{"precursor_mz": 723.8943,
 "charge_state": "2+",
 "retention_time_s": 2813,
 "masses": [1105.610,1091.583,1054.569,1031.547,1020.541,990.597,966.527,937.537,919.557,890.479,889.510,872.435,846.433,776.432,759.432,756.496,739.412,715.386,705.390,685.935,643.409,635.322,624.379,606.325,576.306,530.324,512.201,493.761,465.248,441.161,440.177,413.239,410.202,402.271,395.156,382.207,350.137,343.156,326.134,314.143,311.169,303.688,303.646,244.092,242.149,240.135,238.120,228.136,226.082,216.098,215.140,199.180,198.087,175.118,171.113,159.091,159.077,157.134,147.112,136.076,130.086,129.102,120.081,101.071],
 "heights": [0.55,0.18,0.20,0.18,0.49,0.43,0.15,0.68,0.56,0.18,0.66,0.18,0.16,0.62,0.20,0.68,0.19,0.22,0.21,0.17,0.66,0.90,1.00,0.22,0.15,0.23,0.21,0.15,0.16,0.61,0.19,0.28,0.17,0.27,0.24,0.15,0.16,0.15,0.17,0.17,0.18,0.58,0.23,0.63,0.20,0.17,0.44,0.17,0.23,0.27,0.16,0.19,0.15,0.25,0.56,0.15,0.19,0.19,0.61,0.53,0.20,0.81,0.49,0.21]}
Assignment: LGANAMLAVSMAVAK 99%
Modified residues: none
Elemental formula: C62H111N17O18S2
Precursor mass error: +0.4 ppm
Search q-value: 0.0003
Measured neutral mass: 1445.774 Da
Identified fragments: y1-H2O = 129.102; y9 = 889.510; y8 = 776.432; y1 = 147.112; b2 = 171.113; y10 = 1020.541; y6 = 606.325; precursor-NH3++ = 715.386; y7 = 705.390; b3 = 242.149; y1-NH3 = 130.086; y11 = 1091.583; internal-GANA = 314.143; b5-NH3 = 410.202
Probable second peptide in the scan: QDVDAYLLQAAIK, charge 2, m/z 724.39; its peaks: b2 = 244.092; y4 = 402.271; y5 = 530.324; y6 = 643.409; y7 = 756.496; y8 = 919.557; y9 = 990.597

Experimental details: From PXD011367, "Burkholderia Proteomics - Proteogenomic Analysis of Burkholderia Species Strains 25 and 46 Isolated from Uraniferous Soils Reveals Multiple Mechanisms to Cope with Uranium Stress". Material from Burkholderia sp. H5.7(2011) was analysed. Cell pellets lysed in SDS buffer with freeze-thaw and bead beating; SDS-PAGE lanes cut into four sections, in-gel trypsin digestion; nanoLC C18 60 min gradient, Q Exactive HF data-dependent MS/MS; three technical replicates. Experimental condition: strain: SRS-46; genome: SAMN08567954; material: cells; treatment: uranyl nitrate; dose: 1000 µM uranium; time: 1 day; medium: 4 M medium with 0.04% yeast extract. Cleaved with trypsin.